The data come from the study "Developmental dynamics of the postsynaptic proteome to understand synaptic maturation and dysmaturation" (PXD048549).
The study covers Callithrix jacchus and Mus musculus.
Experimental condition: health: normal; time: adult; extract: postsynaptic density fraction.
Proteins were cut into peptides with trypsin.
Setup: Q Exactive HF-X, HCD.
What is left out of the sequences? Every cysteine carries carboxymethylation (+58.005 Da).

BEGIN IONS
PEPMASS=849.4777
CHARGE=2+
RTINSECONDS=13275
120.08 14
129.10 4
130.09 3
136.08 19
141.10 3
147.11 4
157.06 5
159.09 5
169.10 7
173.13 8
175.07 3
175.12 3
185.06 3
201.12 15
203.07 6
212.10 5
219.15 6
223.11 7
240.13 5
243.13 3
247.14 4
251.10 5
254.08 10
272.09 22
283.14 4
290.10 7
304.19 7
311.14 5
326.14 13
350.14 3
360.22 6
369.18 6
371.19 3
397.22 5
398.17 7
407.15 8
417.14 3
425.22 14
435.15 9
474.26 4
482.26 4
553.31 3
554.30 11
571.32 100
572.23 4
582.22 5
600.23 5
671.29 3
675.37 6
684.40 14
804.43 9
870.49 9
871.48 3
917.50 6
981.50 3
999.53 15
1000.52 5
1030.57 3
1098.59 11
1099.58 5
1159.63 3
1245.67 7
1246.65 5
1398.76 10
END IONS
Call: SLVPAAELLESSVINR - 99%
Mods: none
Formula: C74H128N20O25
Calculated mass: 1696.9359 Da
Mass error: +2.9 ppm
Explained intensity: 34%
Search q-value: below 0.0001
Protein match: Plectin (PLEC, A0A5F4WBT7)
Position in protein: 2984-2999
Protein's organism: Callithrix jacchus
Observed mass: 1696.941 Da
Explained peaks: y1+ +R 175.12, y6+ 675.37, y7+ +E 804.43, y8+ +L 917.50, y9+ +L 1030.57, y10+ +E 1159.63, y13+ +PAA 1398.76, b2+ +SL 201.12, y5-NH3+ 571.32, a2+ 173.13, int(PAA) 240.13, int(PAAE) 369.18, int(PAAEL) 482.26